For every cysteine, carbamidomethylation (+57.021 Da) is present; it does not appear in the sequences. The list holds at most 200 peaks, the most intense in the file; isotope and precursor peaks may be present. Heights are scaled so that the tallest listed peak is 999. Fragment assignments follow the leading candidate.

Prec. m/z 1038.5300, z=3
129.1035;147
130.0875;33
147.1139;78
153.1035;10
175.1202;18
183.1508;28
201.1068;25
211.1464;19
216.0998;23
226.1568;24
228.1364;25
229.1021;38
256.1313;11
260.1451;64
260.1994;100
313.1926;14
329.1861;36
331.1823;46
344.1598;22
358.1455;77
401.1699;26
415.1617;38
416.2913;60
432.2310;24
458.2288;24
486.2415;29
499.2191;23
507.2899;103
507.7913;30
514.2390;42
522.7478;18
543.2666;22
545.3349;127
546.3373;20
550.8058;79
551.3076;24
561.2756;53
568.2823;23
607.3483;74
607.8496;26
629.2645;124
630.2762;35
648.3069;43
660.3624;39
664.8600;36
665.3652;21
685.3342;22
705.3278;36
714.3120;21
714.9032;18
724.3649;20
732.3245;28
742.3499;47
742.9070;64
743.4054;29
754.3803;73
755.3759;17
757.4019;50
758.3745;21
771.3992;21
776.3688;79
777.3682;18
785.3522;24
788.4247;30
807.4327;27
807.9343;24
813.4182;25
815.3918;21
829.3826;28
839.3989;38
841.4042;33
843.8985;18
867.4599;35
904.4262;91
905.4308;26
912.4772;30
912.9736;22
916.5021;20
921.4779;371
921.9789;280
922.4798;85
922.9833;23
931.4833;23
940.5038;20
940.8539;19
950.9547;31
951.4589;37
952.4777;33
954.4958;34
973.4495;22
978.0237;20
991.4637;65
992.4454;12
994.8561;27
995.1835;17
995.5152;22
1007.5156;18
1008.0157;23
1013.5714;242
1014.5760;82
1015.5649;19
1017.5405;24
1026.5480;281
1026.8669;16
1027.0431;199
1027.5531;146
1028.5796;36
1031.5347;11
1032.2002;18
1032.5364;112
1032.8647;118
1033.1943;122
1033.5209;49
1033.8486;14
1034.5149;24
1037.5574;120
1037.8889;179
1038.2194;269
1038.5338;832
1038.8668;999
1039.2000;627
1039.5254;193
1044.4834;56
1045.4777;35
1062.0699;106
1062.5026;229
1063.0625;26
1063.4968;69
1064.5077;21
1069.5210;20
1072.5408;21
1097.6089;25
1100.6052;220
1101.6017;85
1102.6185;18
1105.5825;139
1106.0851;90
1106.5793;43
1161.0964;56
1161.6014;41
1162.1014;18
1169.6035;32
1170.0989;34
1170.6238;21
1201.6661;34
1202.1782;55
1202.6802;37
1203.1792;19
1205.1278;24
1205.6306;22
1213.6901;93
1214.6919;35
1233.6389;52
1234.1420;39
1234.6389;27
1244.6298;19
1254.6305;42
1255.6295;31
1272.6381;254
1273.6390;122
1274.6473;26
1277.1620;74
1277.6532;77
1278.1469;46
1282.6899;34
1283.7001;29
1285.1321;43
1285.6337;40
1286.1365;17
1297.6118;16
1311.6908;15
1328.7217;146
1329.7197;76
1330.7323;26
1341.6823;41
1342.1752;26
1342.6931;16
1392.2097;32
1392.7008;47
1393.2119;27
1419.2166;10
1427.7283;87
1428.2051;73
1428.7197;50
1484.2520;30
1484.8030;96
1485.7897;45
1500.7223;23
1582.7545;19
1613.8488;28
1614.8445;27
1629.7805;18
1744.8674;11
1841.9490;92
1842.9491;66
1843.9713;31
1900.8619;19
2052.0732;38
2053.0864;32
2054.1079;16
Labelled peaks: y(1) = 147.1139, y(2) = 260.1994, y(4) = 416.2913, y(5) = 545.3349, y(6) = 660.3624, y(7) = 788.4247, y(9) = 1013.5714, y(9)(2+) = 507.2899, y(10) = 1100.6052, y(10)(2+) = 550.8058, y(11) = 1213.6901, y(11)(2+) = 607.3483, y(12) = 1328.7217, y(12)(2+) = 664.8600, y(14) = 1484.8030, y(14)(2+) = 742.9070, y(15) = 1613.8488, y(15)(2+) = 807.4327, y(17) = 1841.9490, y(17)(2+) = 921.4779, y(18)(2+) = 978.0237, y(19) = 2052.0732, y(19)(2+) = 1026.5480, y(20)(2+) = 1062.0699, y(21)(2+) = 1105.5825, y(22)(2+) = 1169.6035, y(23)(2+) = 1205.1278, y(24)(2+) = 1233.6389, y(25)(2+) = 1277.1620, y(26)(2+) = 1341.6823, y(27)(2+) = 1392.2097, y(28)(2+) = 1427.7283, y(29)(3+) = 994.8561, b(2) = 260.1451, b(3) = 331.1823, b(4) = 432.2310, b(5) = 561.2756, b(6) = 648.3069, b(7) = 705.3278, b(8) = 776.3688, b(9) = 904.4262, b(10) = 991.4637, b(11) = 1062.5026, b(13) = 1272.6381, b(15) = 1500.7223, b(16) = 1629.7805, b(16)(2+) = 815.3918, b(17)(2+) = 843.8985, b(19)(2+) = 950.9547, b(25)(2+) = 1285.1321, b(29)(2+) = 1484.2520, y(1)-18 = 129.1035, y(1)-17 = 130.0875, y(7)-17 = 771.3992, y(12)-17 = 1311.6908, y(17)-18(2+) = 912.4772, y(19)-18(2+) = 1017.5405, y(22)-17(2+) = 1161.0964, y(28)-17(2+) = 1419.2166, b(5)-18 = 543.2666, b(7)-18(2+) = 344.1598, b(10)-18 = 973.4495, b(11)-18 = 1044.4834, b(11)-18(2+) = 522.7478, b(13)-18 = 1254.6305, b(15)-17(2+) = 742.3499, prec-18(3+) = 1032.5364, prec(3+) = 1038.5338, PL-28 internal = 183.1508, PM-28 internal = 201.1068, PL internal = 211.1464, QS internal = 216.0998, PK internal = 226.1568, PM internal = 229.1021, SAP internal = 256.1313, SPK internal = 313.1926, PME internal = 358.1455, EGVD internal = 401.1699, PMEGV internal = 514.2390, PLPME internal = 568.2823, PMEGVD internal = 629.2645, y(9)(2+)+i = 507.7913, y(5)+i = 546.3373, y(10)(2+)+i = 551.3076, y(11)(2+)+i = 607.8496, y(12)(2+)+i = 665.3652, y(14)(2+)+i = 743.4054, b(8)+i = 777.3682, y(15)(2+)+i = 807.9343, b(9)+i = 905.4308, y(17)-18(2+)+i = 912.9736, y(17)(2+)+i = 921.9789, y(17)(2+)+2i = 922.4798, y(17)(2+)+3i = 922.9833, b(19)(2+)+i = 951.4589, y(29)(3+)+i = 995.1835, y(29)(3+)+2i = 995.5152, y(9)+i = 1014.5760, y(19)(2+)+i = 1027.0431, y(19)(2+)+2i = 1027.5531, prec-18(3+)+i = 1032.8647, prec-18(3+)+2i = 1033.1943, prec-18(3+)+3i = 1033.5209, prec(3+)+i = 1038.8668, prec(3+)+2i = 1039.2000, prec(3+)+3i = 1039.5254, b(11)-18+i = 1045.4777, b(11)+i = 1063.4968, b(11)+2i = 1064.5077, y(10)+i = 1101.6017, y(21)(2+)+i = 1106.0851, y(21)(2+)+2i = 1106.5793, y(22)-17(2+)+i = 1161.6014, y(22)-17(2+)+2i = 1162.1014, y(22)(2+)+i = 1170.0989, y(23)(2+)+i = 1205.6306, y(11)+i = 1214.6919, y(24)(2+)+i = 1234.1420, y(24)(2+)+2i = 1234.6389, b(13)-18+i = 1255.6295, b(13)+i = 1273.6390, b(13)+2i = 1274.6473, y(25)(2+)+i = 1277.6532, y(25)(2+)+2i = 1278.1469, b(25)(2+)+i = 1285.6337, b(25)(2+)+2i = 1286.1365, y(12)+i = 1329.7197, y(12)+2i = 1330.7323, y(26)(2+)+i = 1342.1752, y(27)(2+)+i = 1392.7008, y(27)(2+)+2i = 1393.2119, y(15)+i = 1614.8445, y(17)+i = 1842.9491, y(19)+i = 2053.0864
Proposed sequence: MKATESGAQSAPLPMEGVDISPKQDEGVLK (0.99)
Theoretical neutral mass: 3112.5421 Da | Residues the ladder does not order: P14-M15, P22-K23, G27-V28

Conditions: Material from Homo sapiens was analysed. Peptide fragmentation: HCD.